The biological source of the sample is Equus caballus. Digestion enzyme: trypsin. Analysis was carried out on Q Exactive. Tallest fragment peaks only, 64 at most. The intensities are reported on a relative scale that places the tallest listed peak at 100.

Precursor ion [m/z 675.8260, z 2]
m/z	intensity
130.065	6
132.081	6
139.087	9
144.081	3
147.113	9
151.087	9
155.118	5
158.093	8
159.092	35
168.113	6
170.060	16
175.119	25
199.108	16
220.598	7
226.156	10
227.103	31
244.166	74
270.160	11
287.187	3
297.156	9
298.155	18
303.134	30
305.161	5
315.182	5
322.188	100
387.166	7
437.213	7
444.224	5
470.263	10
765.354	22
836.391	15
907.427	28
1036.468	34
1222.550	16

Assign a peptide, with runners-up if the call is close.
* KWEAAGAAEDFR, 0.99

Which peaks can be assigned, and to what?
158.09: y1-NH3+
159.09: immonium W
175.12: y1+
287.19: a2+
298.16: b2-NH3+
305.16: y2-NH3+
315.18: b2+
322.19: y2+
387.17: int. WEA
437.21: y3+
444.22: b3+
765.35: y7+
836.39: y8+
907.43: y9+
1036.47: y10+
1222.55: y11+

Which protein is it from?
MHC class I antigen (Eqca-16, Q95480), residues 170 to 181.

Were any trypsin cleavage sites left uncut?
The enzyme failed to cut after K1, giving a count of 1.

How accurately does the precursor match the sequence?
Theoretical m/z 675.8255; mass error +0.8 ppm.